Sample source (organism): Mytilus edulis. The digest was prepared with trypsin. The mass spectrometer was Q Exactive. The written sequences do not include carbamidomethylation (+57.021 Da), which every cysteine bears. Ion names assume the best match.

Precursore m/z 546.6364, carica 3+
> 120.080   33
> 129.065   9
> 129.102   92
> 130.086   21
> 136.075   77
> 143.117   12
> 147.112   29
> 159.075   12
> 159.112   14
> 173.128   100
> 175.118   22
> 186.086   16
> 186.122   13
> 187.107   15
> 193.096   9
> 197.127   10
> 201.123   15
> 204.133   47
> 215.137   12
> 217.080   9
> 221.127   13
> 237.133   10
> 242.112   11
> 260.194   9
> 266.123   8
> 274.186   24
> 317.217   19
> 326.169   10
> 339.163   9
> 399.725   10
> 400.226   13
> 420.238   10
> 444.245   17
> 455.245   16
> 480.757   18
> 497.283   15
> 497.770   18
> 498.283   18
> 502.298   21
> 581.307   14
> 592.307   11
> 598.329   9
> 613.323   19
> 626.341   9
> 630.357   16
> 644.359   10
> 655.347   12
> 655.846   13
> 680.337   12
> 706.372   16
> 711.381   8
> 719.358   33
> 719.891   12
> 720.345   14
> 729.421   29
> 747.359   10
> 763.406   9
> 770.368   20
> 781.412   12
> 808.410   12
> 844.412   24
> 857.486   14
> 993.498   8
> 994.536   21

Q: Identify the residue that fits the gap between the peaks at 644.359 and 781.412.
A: The spacing of 137.053 matches histidine (H), whose residue mass is 137.059.

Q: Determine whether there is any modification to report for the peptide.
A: No modification to report.

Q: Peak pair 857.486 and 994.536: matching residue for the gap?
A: Observed difference: 137.050. Matching residue: histidine (H). Residue mass: 137.059.

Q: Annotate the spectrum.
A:
- y1, 147.11
- y2, 204.13
- y3, 317.22
- y3 2+, 159.11
- y5, 502.30
- y6, 630.36
- y7, 729.42
- y8, 857.49
- y9, 994.54
- y9 2+, 497.77
- y12 2+, 655.35
- b2, 201.12
- b4, 444.25
- b6, 644.36
- b7, 781.41
- b8 2+, 455.25
- y1-H2O, 129.10
- y1-NH3, 130.09
- y2-H2O, 186.12
- y2-NH3, 187.11
- y6-NH3, 613.32
- b6-H2O, 626.34
- b7-H2O, 763.41
- a2, 173.13
- y12 2+ iso1, 655.85

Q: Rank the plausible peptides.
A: SLKDTVHQVQGQIGK, probability 0.99

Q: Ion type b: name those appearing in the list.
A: b2, b4, b6, b7 and b8.